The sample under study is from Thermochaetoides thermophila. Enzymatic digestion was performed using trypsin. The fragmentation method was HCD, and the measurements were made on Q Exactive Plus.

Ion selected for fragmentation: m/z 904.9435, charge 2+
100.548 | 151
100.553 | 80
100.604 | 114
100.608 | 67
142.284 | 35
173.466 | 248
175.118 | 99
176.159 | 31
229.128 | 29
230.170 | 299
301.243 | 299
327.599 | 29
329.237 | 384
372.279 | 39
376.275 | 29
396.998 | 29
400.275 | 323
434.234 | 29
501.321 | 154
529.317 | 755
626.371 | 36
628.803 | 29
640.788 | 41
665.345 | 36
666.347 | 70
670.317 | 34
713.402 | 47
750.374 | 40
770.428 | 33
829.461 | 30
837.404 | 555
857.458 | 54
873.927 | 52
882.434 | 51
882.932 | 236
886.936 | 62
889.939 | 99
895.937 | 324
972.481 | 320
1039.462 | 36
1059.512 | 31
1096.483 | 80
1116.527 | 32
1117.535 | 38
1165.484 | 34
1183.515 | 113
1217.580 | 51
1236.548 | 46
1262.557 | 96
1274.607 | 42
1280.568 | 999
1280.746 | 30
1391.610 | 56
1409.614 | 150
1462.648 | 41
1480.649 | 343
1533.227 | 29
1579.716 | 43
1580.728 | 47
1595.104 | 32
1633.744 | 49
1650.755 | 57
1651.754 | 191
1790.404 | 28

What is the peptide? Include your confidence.
(tmt)-VAEPSGSDSGTGTSTAR
Posterior probability: 99%

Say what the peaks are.
175.12: y1+, 229.13: y2-NH3+, 230.17: tag ion, 301.24: a1+, 329.24: b1+, 372.28: a2+, 400.28: b2+, 434.23: y4+, 501.32: a3+, 529.32: b3+, 626.37: b4+, 640.79: y14++, 713.40: b5+, 750.37: y8+, 770.43: b6+, 829.46: a7+, 837.40: y9+, 857.46: b7+, 895.94: parent-H2O++, 972.48: b8+, 1039.46: y11+, 1059.51: b9+, 1096.48: y12+, 1116.53: b10+, 1117.54: b10+ 13C, 1183.52: y13+, 1217.58: b11+, 1262.56: y14-H2O+, 1274.61: b12+, 1280.57: y14+, 1391.61: y15-H2O+, 1409.61: y15+, 1462.65: y16-H2O+, 1480.65: y16+

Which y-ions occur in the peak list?
y1, y4, y8, y9, y11, y12, y13, y14, y15 and y16.

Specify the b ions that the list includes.
b1, b2, b3, b4, b5, b6, b7, b8, b9, b10, b11 and b12.